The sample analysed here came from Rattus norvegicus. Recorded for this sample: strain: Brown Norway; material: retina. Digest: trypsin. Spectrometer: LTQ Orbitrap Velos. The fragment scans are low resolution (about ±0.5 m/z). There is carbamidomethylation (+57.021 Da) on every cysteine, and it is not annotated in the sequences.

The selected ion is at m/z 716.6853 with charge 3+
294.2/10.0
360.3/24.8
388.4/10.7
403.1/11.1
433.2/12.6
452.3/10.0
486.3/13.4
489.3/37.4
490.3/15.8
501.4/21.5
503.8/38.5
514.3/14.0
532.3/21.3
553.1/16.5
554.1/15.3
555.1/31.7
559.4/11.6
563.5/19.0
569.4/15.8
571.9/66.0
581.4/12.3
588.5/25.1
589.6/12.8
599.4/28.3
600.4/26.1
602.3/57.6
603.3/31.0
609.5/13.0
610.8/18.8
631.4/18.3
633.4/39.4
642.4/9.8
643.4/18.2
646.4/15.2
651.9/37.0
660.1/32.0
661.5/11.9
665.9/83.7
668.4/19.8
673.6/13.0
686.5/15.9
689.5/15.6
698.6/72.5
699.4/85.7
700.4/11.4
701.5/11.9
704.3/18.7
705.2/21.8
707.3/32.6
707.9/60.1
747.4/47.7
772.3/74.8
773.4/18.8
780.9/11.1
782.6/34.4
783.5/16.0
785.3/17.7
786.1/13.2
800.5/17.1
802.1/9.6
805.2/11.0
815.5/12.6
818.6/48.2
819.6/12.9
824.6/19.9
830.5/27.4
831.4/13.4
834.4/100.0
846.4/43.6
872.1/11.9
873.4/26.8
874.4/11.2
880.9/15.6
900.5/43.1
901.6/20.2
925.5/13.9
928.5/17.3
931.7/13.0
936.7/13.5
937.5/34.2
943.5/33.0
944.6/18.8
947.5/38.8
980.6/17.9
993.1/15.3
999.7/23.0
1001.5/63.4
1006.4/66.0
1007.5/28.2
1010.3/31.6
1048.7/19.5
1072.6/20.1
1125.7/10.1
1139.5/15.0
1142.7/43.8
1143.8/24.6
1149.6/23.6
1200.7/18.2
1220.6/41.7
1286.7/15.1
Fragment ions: 388.4 [y3 +LQK] | 501.4 [y4 +L] | 588.5 [y5 +S] | 818.6 [y7 +TE] | 931.7 [y8 +L] | 1142.7 [y10 +PN] | 571.9 [y10^2] | 651.9 [y11^2 +C] | 559.4 [b4] | 646.4 [b5 +S] | 846.4 [b7 +AE] | 1006.4 [b8 +C] | 503.8 [b8^2] | 609.5 [b10^2 +PN] | 665.9 [b11^2 +L] | 780.9 [b13^2 +TE] | 824.6 [b14^2 +S] | 880.9 [b15^2 +L] | 937.5 [b16^2 +L] | 1001.5 [b17^2 +Q] | 800.5 [y7-18] | 589.6 [y5 13C] | 819.6 [y7 13C] | 1007.5 [b8 13C] | 1143.8 [y10 13C]
Suggested sequence: RCELSAECPNLTESLLQK, 99%
PTMs: only the fixed ones
Formula: C88H150N26O32S2
Theoretical neutral mass: 2147.0351 Da
Mass error: -0.5 ppm
Bond coverage: 11 of 17
From protein: Beta-crystallin B3 (Crybb3, P02524)
Taxon: Rattus norvegicus
Precursor neutral mass: 2147.034 Da
Order not fixed by the main ion series: R1-L4, A6-E7, P9-N10, T12-E13